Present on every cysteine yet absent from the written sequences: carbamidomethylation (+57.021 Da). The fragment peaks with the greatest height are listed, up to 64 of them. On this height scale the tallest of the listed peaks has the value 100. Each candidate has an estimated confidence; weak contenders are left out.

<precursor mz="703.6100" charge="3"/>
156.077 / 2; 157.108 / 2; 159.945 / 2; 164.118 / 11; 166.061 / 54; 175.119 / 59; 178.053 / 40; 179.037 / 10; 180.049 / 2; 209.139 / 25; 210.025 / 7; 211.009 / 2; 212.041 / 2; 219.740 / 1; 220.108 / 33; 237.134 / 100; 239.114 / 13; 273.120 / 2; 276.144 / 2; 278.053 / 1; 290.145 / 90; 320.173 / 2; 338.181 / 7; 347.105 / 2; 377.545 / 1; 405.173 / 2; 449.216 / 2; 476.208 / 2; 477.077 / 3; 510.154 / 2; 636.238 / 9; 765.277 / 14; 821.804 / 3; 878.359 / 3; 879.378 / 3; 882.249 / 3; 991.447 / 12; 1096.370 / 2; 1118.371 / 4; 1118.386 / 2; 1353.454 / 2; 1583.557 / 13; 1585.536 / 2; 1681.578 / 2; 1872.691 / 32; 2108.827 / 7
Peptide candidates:
* VHTECCHGDLLECADDR with a sodium ion in place of a proton (+21.982 Da) (unlocalised), probability 90%
Protein match: Albumin (ALB, P02768); Species: Homo sapiens; Measured neutral mass: 2107.808 Da
Fragment matches:
b2: 237.134
y2: 290.145
y1: 175.119
y15: 1872.691
a2: 209.139
y6: 765.277
internal-HT: 239.114
y8: 991.447
y5: 636.238
b3: 338.181
b9: 1118.371
y13²⁺: 821.804
y7: 878.359
y2-NH3: 273.120
y4: 476.208
y1-H2O: 157.108
b3-H2O: 320.173
y3: 405.173
b4-H2O: 449.216

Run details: Species: Homo sapiens. Label-free proteomics of cerebrospinal fluid from children with bacterial meningitis, viral meningitis and non-infected hospital controls. The aim is to find proteins that distinguish bacterial meningitis from the other groups as diagnostic biomarkers. Conditions of this sample: material: cerebrospinal fluid. The digesting enzyme was trypsin. Instrument used: Q Exactive. The peak lists were processed by MaxQuant, which moves fragments of known charge to their 1+ m/z.